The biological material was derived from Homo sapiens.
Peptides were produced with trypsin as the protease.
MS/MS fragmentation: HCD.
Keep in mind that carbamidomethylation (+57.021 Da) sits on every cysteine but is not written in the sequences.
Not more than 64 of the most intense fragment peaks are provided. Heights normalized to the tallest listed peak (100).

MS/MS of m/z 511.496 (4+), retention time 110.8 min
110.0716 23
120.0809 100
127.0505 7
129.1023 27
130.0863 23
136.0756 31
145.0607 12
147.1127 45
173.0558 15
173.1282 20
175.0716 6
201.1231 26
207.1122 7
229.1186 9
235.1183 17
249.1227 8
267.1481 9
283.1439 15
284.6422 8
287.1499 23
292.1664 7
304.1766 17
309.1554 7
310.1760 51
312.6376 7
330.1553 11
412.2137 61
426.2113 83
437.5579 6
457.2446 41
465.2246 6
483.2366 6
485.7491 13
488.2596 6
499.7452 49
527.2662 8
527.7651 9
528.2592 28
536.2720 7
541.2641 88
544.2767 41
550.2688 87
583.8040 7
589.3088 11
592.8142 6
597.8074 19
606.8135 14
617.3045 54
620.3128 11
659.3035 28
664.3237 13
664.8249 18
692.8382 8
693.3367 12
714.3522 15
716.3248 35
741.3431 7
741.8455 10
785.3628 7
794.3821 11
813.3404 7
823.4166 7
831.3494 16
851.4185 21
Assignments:
147.1127  y1
310.1760  y2
457.2446  y3
544.2767  y4
659.3035  y5
330.1553  y5 2+
716.3248  y6
831.3494  y7
304.1766  b2
488.2596  b4
617.3045  b5
309.1554  b5 2+
714.3522  b6
851.4185  b7
426.2113  b7 2+
499.7452  b8 2+
550.2688  b9 2+
606.8135  b10 2+
664.3237  b11 2+
692.8382  b12 2+
129.1023  y1-H2O
130.0863  y1-NH3
292.1664  y2-H2O
813.3404  y7-H2O
287.1499  b2-NH3
541.2641  b9-H2O 2+
597.8074  b10-H2O 2+
741.3431  b13-H2O 2+
589.3088  a5
823.4166  a7
145.0607  internal DG-CO
173.0558  internal DG
201.1231  internal LD-CO
229.1186  internal LD
235.1183  internal PH
249.1227  internal FT
483.2366  internal PHFT
110.0716  H immonium
120.0809  F immonium
136.0756  Y immonium
664.8249  b11 2+ iso1
693.3367  b12 2+ iso1
741.8455  b13-H2O 2+ iso1
Sequence: FRPSEPHFTLDGN[+0.9840]SFYK
Conf.: almost certain, 99%
Mods: deamidation on N13 | Monoisotopic mass: 2041.9534 Da | Intensity explained: 82% | Cleavages seen: 14 of 16 | Protein match: Dipeptidyl peptidase 4 (DPP4, P27487) | Position in protein: 357-373 | Taxon: Homo sapiens